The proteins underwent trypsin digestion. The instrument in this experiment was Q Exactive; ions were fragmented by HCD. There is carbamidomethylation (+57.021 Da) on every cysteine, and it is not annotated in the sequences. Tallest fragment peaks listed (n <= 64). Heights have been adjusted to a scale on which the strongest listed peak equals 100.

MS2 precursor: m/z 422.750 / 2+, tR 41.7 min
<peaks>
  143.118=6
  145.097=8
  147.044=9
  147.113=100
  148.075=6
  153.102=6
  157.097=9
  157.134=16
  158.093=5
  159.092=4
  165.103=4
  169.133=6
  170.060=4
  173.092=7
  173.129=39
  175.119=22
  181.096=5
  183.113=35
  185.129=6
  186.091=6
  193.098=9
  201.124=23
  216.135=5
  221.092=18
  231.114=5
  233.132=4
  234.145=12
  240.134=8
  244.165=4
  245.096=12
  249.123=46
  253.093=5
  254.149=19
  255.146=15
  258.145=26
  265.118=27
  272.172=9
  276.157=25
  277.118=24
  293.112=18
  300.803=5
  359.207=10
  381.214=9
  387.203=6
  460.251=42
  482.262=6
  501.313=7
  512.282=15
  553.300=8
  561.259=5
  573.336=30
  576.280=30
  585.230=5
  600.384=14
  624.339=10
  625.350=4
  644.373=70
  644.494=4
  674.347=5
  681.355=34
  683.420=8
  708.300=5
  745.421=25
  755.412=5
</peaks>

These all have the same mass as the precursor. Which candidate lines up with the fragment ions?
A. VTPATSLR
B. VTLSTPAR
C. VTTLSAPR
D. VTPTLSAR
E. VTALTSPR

E, i.e. VTALTSPR. Ion matches (b and y): 4 for A, 4 for B, 5 for C, 4 for D and 8 for E.

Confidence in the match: 0.99
Fragment ions:
| m/z | ion |
|---|---|
| 644.373 | y6 |
| 460.251 | y4 |
| 173.129 | a2 |
| 183.113 | b2-H2O |
| 573.336 | y5 |
| 745.421 | y7 |
| 201.124 | b2 |
| 175.119 | y1 |
| 254.149 | b3-H2O |
| 255.146 | y2-NH3 |
| 359.207 | y3 |
| 272.172 | y2 |
| 158.093 | y1-NH3 |
| 244.165 | a3 |
Likely interfering peptide: YGAATFSK, charge 2, m/z 422.71; its peaks: y1 147.113, b2 221.092, y2 234.145, y3 381.214, y4 482.262, y5 553.300, y6 624.339, y7 681.355